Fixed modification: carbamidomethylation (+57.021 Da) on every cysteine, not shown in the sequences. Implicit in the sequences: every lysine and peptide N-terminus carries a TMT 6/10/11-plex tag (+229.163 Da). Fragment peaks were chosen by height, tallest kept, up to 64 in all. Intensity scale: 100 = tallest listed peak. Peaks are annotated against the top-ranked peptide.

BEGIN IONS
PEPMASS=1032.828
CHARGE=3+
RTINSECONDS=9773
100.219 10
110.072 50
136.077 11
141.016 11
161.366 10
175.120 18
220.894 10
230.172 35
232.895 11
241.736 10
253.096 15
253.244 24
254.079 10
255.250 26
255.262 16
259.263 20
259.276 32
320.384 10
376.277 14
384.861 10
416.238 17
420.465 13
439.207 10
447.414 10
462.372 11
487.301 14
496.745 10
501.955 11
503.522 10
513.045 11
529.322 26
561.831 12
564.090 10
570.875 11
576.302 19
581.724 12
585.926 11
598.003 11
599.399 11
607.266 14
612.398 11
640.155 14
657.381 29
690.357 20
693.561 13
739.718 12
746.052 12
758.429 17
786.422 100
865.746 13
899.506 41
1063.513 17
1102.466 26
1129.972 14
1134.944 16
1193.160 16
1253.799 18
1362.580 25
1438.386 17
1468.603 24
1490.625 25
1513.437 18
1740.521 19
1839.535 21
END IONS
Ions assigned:
immonium H 110.072
immonium Y 136.077
y1 175.120
whole tag 230.172
b2 416.238
b3 529.322
b8 2+ 576.302
b4 657.381
b10 2+ 690.357
a5 758.429
b5 786.422
b6 899.506
y9 1102.466
y11 1362.580
y13 1490.625
Best match: ADLQELHDLDLNGAPYGYTPFCSDR
Est. probability: 90%
Formula: C133[13C]4H203N34[15N]O45S
Explained intensity: 40%
Bonds covered: 11 of 24
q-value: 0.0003
From protein: UDP-glucose:glycoprotein glucosyltransferase (MGAL_10B055210, A0A8B6CDP2)
Protein positions: 1334-1358
Measured neutral mass: 3095.462 Da
Stretches of unproven order: A1-D2, H7-D8, L9-D10, L11-N12, G13-A14, P15-Y16, G17-D24

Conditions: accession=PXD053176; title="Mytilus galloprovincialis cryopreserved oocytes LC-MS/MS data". The material is from Mytilus galloprovincialis. Protease: trypsin. Acquisition was done on LTQ Orbitrap Elite.